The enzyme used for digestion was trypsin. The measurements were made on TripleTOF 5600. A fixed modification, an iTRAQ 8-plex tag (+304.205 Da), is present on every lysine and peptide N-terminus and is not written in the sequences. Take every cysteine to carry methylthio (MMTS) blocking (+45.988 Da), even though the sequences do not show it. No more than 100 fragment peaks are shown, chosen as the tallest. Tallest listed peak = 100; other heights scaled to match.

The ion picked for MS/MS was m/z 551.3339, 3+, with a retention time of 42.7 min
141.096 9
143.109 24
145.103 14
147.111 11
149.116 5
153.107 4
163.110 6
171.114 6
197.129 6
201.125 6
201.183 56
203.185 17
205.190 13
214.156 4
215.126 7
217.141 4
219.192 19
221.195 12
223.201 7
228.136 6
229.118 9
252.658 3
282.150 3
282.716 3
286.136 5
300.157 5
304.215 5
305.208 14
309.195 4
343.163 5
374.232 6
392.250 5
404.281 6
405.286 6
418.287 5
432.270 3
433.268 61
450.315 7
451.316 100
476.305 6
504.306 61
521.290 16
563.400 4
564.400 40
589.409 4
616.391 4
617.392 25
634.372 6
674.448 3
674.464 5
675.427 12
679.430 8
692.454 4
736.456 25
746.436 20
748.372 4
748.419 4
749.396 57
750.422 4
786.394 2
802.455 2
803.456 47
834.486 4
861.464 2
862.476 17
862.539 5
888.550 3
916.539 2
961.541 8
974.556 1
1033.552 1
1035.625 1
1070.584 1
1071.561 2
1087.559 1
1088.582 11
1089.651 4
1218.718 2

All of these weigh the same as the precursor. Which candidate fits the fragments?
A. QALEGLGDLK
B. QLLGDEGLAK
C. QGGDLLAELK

A
b and y ions matched to peaks: 11 for A, 3 for B and 4 for C.

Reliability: almost certain
Annotated peaks: int GL at 171.11; int DL-CO at 201.13; int GLG at 228.14; int DL at 229.12; int LEG at 300.16; int GLGD at 343.16; b1 at 433.27; y1 at 451.32; a2 at 476.31; b2 at 504.31; y2 at 564.40; b3 at 617.39; y3 at 679.43; y4 at 736.46; b4 at 746.44; b5 at 803.46; y6-H2O at 888.55; b6 at 916.54; b8-H2O at 1070.58; b8-NH3 at 1071.56; b8 at 1088.58